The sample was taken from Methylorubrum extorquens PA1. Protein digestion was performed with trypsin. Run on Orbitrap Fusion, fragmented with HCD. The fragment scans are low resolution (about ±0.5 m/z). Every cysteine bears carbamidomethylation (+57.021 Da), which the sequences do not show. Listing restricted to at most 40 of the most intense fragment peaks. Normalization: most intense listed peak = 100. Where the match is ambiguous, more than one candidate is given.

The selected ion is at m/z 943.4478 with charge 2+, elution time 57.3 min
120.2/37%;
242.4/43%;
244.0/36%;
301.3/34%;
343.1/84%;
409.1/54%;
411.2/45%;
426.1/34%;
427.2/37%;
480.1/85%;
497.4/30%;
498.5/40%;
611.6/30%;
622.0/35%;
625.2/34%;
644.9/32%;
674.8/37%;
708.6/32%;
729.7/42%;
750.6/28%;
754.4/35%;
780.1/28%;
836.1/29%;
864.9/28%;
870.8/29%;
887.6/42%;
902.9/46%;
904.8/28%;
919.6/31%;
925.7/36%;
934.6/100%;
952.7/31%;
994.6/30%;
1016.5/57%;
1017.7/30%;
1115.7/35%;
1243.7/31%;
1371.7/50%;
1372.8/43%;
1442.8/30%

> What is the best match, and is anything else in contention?
QDVTAQQVETM[Oxidation]VETYK - high, 99%

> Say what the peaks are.
b2 (244.0); b3 (343.1); y3 (411.2); b4-H2O (426.1); b4-NH3 (427.2); b5-H2O (497.4); b6-H2O (625.2); b7-NH3 (754.4); y7 (887.6); precursor-H2O 2+ (934.6); y8 (1016.5); y9 (1115.7); y10 (1243.7); y11 (1371.7); y11 13C (1372.8); y12 (1442.8)

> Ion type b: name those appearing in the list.
b2 and b3.

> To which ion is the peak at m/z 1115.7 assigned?
m/z 1115.7 is due to y9, that is, the last 9 residues (VETMVETYK), charge 1+.